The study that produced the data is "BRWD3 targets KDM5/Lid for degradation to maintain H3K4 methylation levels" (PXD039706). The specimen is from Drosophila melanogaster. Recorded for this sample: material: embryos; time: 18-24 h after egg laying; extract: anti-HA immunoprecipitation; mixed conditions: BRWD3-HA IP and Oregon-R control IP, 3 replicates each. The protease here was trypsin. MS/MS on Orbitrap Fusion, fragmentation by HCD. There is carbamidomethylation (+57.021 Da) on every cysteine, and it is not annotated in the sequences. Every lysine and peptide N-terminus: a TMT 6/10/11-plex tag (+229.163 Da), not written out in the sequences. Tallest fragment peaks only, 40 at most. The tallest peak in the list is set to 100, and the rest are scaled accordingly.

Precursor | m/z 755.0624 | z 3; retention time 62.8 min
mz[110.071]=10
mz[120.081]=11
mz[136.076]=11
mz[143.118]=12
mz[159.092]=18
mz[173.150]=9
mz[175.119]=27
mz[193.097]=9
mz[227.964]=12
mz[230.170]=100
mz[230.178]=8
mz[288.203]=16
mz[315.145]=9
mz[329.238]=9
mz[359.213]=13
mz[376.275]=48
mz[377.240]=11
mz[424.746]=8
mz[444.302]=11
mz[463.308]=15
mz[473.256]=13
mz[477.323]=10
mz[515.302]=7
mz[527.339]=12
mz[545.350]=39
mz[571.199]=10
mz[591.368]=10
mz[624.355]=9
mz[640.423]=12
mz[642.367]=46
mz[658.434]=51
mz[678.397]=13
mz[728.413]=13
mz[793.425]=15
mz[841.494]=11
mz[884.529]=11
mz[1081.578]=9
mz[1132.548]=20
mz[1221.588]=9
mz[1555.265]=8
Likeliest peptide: TITLPENDDELDSNTK - 99%
PTMs: only the fixed ones
Theoretical neutral mass: 2262.1633 Da
Error: +0.9 ppm
Explained intensity: 49%
Backbone bonds with an ion: 9 of 15
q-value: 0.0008
Measured neutral mass: 2262.165 Da
Stretches of unproven order: T1-I2, P5-E6, N7-L11
Interpreted peaks: 376.275 = y1, 477.323 = y2, 591.368 = y3, 678.397 = y4, 793.425 = y5, 444.302 = b2, 545.350 = b3, 658.434 = b4, 884.529 = b6, 527.339 = b3-H2O, 640.423 = b4-H2O, 571.199 = int(PENDD), 230.170 = intact tag